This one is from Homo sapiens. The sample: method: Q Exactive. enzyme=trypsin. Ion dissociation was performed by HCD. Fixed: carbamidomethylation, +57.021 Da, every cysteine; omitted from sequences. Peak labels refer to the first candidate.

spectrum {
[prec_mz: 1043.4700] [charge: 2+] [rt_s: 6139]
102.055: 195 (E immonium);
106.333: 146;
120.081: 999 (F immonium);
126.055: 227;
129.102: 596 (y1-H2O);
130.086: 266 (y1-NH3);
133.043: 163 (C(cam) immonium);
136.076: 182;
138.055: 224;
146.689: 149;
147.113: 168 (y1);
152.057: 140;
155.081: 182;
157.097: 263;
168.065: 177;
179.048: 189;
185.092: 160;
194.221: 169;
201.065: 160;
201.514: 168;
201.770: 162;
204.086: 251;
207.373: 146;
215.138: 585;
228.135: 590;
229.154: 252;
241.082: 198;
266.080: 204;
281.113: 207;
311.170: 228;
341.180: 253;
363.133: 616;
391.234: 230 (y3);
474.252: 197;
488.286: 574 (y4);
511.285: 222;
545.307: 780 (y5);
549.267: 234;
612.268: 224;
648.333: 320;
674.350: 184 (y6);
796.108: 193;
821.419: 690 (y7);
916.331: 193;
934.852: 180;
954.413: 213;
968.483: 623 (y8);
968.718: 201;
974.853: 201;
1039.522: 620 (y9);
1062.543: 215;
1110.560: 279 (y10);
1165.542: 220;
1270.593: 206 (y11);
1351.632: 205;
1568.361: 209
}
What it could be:
- [+42.0106]-LATGSDDNCAAFFEGPPFK - almost certain, 99%
Modifications: acetylation on the N-terminus
Chemical formula: C93H132N22O31S
Calculated monoisotopic mass: 2084.9150 Da
Explained intensity: 41%
Bond coverage: 10 of 18
Organism: Homo sapiens
Measured neutral mass: 2084.925 Da